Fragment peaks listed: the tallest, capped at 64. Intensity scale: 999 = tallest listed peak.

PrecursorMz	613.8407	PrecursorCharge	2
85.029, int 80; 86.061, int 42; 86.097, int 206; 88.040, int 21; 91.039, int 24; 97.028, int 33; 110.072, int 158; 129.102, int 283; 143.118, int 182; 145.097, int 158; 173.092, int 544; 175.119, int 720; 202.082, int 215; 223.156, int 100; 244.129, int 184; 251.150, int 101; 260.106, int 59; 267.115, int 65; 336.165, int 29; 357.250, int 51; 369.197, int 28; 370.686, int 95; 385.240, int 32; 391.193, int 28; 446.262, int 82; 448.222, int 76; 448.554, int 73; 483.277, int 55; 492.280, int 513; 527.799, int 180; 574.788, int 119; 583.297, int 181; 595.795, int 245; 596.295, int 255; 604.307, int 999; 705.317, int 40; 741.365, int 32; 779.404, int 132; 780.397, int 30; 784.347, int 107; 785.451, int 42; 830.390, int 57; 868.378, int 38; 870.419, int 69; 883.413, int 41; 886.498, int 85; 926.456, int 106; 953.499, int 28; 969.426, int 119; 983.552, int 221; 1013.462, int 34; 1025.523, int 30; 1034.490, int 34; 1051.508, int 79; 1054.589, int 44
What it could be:
#1 TAAPTEGKNPLK - highly likely, 90%
Mods: none
Elemental formula: C53H91N15O18
Calculated monoisotopic mass: 1225.6667 Da
Intensity explained: 34%
From protein: RNA-binding protein 15 (Rbm15, Q0VBL3)
Organism: Mus musculus
Residues whose order the peaks leave open: T1-A2, E6-N9, P10-K12
Peaks accounted for:
86.097 imm. L/I
129.102 y1-H2O
145.097 a2
173.092 b2
244.129 b3
357.250 y3
483.277 y9-H2O²⁺
492.280 y9²⁺
527.799 y10²⁺
785.451 y7
886.498 y8
983.552 y9
1054.589 y10
Probable co-eluting peptide: MQTYQDAESR, charge 2, m/z 614.77; its peaks: y1 175.119, b2 260.106, y3 391.193, y6 705.317, y7 868.378, y8 969.426

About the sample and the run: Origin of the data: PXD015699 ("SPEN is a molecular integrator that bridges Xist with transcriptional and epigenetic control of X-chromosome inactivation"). The sample originates from Mus musculus. Sample conditions: material: nuclear extract; extract: GFP-trap immunoprecipitate. Protease for the digest: trypsin. Instrument = Q Exactive HF-X; fragmentation = HCD.